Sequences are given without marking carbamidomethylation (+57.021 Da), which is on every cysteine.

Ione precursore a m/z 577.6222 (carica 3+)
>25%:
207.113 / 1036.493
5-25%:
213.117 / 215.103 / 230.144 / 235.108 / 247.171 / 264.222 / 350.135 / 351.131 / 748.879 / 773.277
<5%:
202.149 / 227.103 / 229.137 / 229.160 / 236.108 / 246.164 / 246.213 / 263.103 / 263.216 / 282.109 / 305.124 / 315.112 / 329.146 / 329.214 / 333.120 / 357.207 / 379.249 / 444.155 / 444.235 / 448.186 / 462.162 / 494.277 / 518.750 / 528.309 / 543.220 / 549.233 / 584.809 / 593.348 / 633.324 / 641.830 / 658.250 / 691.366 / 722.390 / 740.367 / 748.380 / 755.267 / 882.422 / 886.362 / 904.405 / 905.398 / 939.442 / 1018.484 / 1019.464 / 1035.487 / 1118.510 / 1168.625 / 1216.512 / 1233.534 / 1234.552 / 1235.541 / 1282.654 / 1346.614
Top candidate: SFDVNK[Label:2H(4)]PGCEVDDLK[Label:2H(4)]
Posterior probability: 99%
Runners-up: nothing close
PTMs: a SILAC label on K6 and a SILAC label on K15
Monoisotopic mass: 1729.8433 Da
Intensity explained: 74%
Backbone bonds with an ion: 12 of 14
Observed mass: 1729.845 Da
Ions assigned: a2 (207.113) | y9 (1036.493) | y2 (264.222) | b2 (235.108) | y13++ (748.879) | int. NK[Label:2H(4)] (247.171) | b3 (350.135) | int. DV (215.103) | int. FD (263.103) | y10++ (584.809) | int. PGCEVD (658.250) | y8 (939.442) | int. DVN (329.146) | y12++ (691.366) | y9-H2O (1018.484) | y11++ (641.830) | y9-NH3 (1019.464) | y3 (379.249) | y4 (494.277) | y9++ (518.750) | y5 (593.348) | int. PGCE (444.155) | y13-NH3++ (740.367) | y10 (1168.625) | y6 (722.390) | int. PGC (315.112) | y2-H2O (246.213) | y11 (1282.654) | y7 (882.422) | y11-NH3++ (633.324)

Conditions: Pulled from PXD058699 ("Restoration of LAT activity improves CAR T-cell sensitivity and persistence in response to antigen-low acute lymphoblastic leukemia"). Organism of origin: Homo sapiens. Conditions of this sample: strain: Jurkat (CD22BBz CAR clone) co-incubated with NALM6; material: cells; time: 15 min co-incubation; extract: phosphopeptides (TiO2 and Fe-NTA enrichment); fraction: high pH fraction 6. Cleaved with trypsin. How were the spectra acquired? On Q Exactive HF-X, using HCD.